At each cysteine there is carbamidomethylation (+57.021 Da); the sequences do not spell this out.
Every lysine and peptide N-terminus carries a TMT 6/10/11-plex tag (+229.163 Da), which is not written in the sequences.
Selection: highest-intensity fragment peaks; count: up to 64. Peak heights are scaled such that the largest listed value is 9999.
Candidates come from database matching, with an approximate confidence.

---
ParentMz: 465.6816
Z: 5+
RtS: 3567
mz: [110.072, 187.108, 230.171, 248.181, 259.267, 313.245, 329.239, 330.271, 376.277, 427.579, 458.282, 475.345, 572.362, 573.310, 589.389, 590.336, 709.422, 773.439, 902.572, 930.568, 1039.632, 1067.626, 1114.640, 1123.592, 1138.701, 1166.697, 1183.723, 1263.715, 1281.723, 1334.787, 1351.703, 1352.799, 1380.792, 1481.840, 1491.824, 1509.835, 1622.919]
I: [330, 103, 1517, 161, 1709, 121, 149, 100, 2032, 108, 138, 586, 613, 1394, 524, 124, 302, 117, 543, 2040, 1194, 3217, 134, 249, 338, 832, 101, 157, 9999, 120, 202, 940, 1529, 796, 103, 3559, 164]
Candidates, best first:
1. VEDKHVDVEIINVK (weak, 50%)
2. VEDKHVDVEILNVK (weak, 50%)
These differ only by I and L, which have the same mass.
Observed mass: 2323.372 Da
Fragment matches (top candidate): 110.072 (immonium H), 230.171 (intact tag), 329.239 (b1), 376.277 (y1), 458.282 (b2), 475.345 (y2), 572.362 (y3-NH3), 573.310 (b3), 589.389 (y3), 709.422 (internal DKHV), 902.572 (a4), 930.568 (b4), 1039.632 (a5), 1067.626 (b5), 1138.701 (a6), 1166.697 (b6), 1263.715 (b7-H2O), 1281.723 (b7), 1352.799 (a8), 1380.792 (b8), 1481.840 (a9), 1491.824 (b9-H2O), 1509.835 (b9), 1622.919 (b10)

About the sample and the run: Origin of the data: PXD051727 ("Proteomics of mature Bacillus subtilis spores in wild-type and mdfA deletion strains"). Organism(s): Bacillus subtilis PY79. Cleaved with trypsin. Mass spectrometer used: Orbitrap Fusion.